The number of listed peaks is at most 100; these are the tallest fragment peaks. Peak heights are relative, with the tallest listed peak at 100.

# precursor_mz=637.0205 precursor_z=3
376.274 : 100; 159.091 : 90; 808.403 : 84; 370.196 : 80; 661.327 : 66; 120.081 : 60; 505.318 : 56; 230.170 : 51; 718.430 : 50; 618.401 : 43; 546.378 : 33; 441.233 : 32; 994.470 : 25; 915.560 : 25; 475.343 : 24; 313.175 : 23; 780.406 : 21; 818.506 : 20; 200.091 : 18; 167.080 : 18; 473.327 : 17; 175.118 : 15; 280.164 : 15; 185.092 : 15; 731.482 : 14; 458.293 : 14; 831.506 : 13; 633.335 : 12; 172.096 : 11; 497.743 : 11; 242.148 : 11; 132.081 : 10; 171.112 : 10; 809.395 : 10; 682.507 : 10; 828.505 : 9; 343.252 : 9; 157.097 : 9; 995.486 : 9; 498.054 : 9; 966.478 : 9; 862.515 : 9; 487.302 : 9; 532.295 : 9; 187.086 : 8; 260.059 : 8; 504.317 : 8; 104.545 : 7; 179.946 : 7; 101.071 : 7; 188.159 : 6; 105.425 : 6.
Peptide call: (+229.16)-TSNEFWPSLLEK(+229.16)
Certainty: 99%
Modifications: a TMT 6/10/11-plex tag on the N-terminus and a TMT 6/10/11-plex tag on K12; Chemical formula: C83[13C]8H139N17[15N]2O25; Matched intensity: 60%; Observed mass: 1908.040 Da
Peaks accounted for:
  120.08 immonium F
  157.10 PS-CO internal
  159.09 immonium W
  167.08 PS-H2O internal
  185.09 PS internal
  230.17 whole tag
  376.27 y1
  458.29 y6++
  487.30 y2-H2O
  505.32 y2
  532.30 b3
  618.40 y3
  633.34 a4
  661.33 b4
  731.48 y4
  780.41 a5
  808.40 b5
  818.51 y5
  915.56 y6
  966.48 a6
  994.47 b6

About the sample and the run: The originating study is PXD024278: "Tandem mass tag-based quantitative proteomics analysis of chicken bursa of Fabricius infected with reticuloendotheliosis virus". Sample species: Gallus gallus. The sample: strain: specific-pathogen-free chicken; material: bursa of Fabricius; fraction: 5. Digestion was done with trypsin. Acquisition: HCD on Q Exactive Plus.